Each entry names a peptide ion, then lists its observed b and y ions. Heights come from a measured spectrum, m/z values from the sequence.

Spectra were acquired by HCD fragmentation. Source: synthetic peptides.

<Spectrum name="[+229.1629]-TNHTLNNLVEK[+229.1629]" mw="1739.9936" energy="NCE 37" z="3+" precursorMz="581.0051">
<MZ>291.664 331.218 342.187 376.276 398.729 445.261 455.751 505.318 512.772 569.314 580.348 582.320 604.387 683.367 717.471 796.451 831.514 910.494 945.557 1024.537 1058.641</MZ>
<rel_int>36 4 64 45 12 32 39 100 56 15 14 31 88 16 21 8 12 6 15 5 2</rel_int>
<annotation>"b3 2+" "b1" "b4 2+" "y1" "b5 2+" "b2" "b6 2+" "y2" "b7 2+" "b8 2+" "y8 2+" "b3" "y3" "b4" "y4" "b5" "y5" "b6" "y6" "b7" "y7"</annotation>
</Spectrum>

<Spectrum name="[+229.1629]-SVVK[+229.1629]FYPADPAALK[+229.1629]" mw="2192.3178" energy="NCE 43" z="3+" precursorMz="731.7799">
<MZ>317.202 364.747 376.276 416.271 436.802 489.360 510.336 515.339 560.397 591.868 631.434 640.394 675.913 728.487 733.426 781.953 817.471 843.514 872.597 914.551 1011.604 1019.665 1174.667 1182.729</MZ>
<rel_int>58 2 100 61 68 53 61 45 47 43 23 8 7 99 30 2 2 6 17 2 11 9 1 4</rel_int>
<annotation>"b1" "y5 2+" "y1" "b2" "b4 2+" "y2" "b5 2+" "b3" "y3" "b6 2+" "y4" "b7 2+" "b8 2+" "y5" "b9 2+" "b10 2+" "b11 2+" "y6" "b4" "y7" "y8" "b5" "y9" "b6"</annotation>
</Spectrum>

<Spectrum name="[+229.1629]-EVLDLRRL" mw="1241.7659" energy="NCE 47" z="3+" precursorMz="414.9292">
<MZ>132.102 222.656 279.198 288.203 336.711 359.213 444.304 458.281 571.365 686.392</MZ>
<rel_int>2 96 32 23 2 100 2 29 5 8</rel_int>
<annotation>"y1" "y3 2+" "y4 2+" "y2" "y5 2+" "b1" "y3" "b2" "b3" "b4"</annotation>
</Spectrum>

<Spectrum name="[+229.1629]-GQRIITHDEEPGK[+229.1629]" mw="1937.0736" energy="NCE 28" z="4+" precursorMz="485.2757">
<MZ>217.152 265.679 286.179 345.880 376.276 384.223 427.237 433.297 449.787 470.251 502.602 518.317 530.350 575.830 640.351 659.393 704.873</MZ>
<rel_int>1 98 2 3 7 26 54 31 3 100 9 14 70 19 19 4 52</rel_int>
<annotation>"y2 2+" "y3 2+" "b3 2+" "b7 3+" "y1" "b8 3+" "b9 3+" "y2" "b6 2+" "b10 3+" "b11 3+" "b7 2+" "y3" "b8 2+" "b9 2+" "y4" "b10 2+"</annotation>
</Spectrum>

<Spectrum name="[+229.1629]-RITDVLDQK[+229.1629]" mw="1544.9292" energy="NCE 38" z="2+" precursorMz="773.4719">
<MZ>376.276 386.271 504.334 521.808 600.403 619.361 715.430 732.445 831.514 927.582 946.541 1042.609 1160.672</MZ>
<rel_int>57 30 100 9 6 13 88 12 38 8 5 88 8</rel_int>
<annotation>"y1" "b1" "y2" "b7 2+" "b3" "y3" "b4" "y4" "y5" "b6" "y6" "b7" "y8"</annotation>
</Spectrum>

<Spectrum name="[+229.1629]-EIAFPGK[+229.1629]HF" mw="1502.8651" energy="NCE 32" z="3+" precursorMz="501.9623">
<MZ>166.086 303.145 330.705 359.213 407.742 472.297 481.276 516.795 543.334 601.371 660.403 669.900 690.402 717.424 814.477 844.477 961.546 1032.583</MZ>
<rel_int>8 21 4 14 61 25 5 2 100 77 6 5 68 22 43 4 3 2</rel_int>
<annotation>"y1" "y2" "y3 2+" "b1" "y5 2+" "b2" "y6 2+" "y7 2+" "b3" "b7 2+" "y3" "b8 2+" "b4" "y4" "y5" "b6" "y6" "y7"</annotation>
</Spectrum>

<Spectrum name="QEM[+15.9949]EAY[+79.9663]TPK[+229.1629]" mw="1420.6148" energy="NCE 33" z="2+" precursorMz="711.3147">
<MZ>258.108 376.276 405.144 444.725 473.328 574.376 582.764 817.406 888.443 1017.486 1164.521</MZ>
<rel_int>8 18 5 3 100 43 3 46 33 4 4</rel_int>
<annotation>"b2" "y1" "b3" "y5 2+" "y2" "y3" "y7 2+" "y4" "y5" "y6" "y7"</annotation>
</Spectrum>

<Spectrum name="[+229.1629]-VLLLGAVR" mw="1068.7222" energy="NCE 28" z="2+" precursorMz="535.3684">
<MZ>175.119 258.169 274.187 329.239 345.224 402.246 442.323 515.330 555.407 628.414 668.491 725.512 741.498 796.549 895.618</MZ>
<rel_int>100 2 3 59 2 5 19 11 19 12 12 14 31 33 23</rel_int>
<annotation>"y1" "y5 2+" "y2" "b1" "y3" "y4" "b2" "y5" "b3" "y6" "b4" "b5" "y7" "b6" "b7"</annotation>
</Spectrum>

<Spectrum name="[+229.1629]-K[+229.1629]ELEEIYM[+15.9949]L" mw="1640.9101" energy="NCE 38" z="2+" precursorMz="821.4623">
<MZ>279.137 442.201 479.802 544.324 600.866 682.397 716.471 755.915 829.555 958.597 1087.640 1200.724 1363.787</MZ>
<rel_int>10 3 17 100 57 30 4 3 3 7 22 9 3</rel_int>
<annotation>"y2" "y3" "b4 2+" "b5 2+" "b6 2+" "b7 2+" "b2" "b8 2+" "b3" "b4" "b5" "b6" "b7"</annotation>
</Spectrum>

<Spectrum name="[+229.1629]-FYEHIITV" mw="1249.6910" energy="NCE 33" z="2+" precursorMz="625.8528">
<MZ>110.071 219.134 403.705 460.247 516.789 567.313 669.345 806.403 919.488</MZ>
<rel_int>11 5 100 28 6 2 12 14 3</rel_int>
<annotation>"Imm-H" "y2" "b4 2+" "b5 2+" "b6 2+" "b7 2+" "b3" "b4" "b5"</annotation>
</Spectrum>

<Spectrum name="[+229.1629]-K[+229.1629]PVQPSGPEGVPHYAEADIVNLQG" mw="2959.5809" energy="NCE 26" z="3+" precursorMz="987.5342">
<MZ>204.098 317.182 431.225 456.308 530.293 548.350 576.861 587.428 689.908 718.419 767.953 885.009 911.608 966.541 1002.059 1066.581 1102.099 1159.613 1216.155 1265.689 1322.710 1379.252 1426.696 1534.899</MZ>
<rel_int>49 24 14 32 11 8 5 30 8 19 100 30 24 32 11 22 19 49 59 78 51 35 14 19</rel_int>
<annotation>"y2" "y3" "y4" "b4 2+" "y5" "b6 2+" "b7 2+" "b1" "b9 2+" "b10 2+" "b11 2+" "b13 2+" "b4" "b14 2+" "b15 2+" "b16 2+" "b17 2+" "b18 2+" "b19 2+" "b20 2+" "b21 2+" "b22 2+" "y13" "b11"</annotation>
</Spectrum>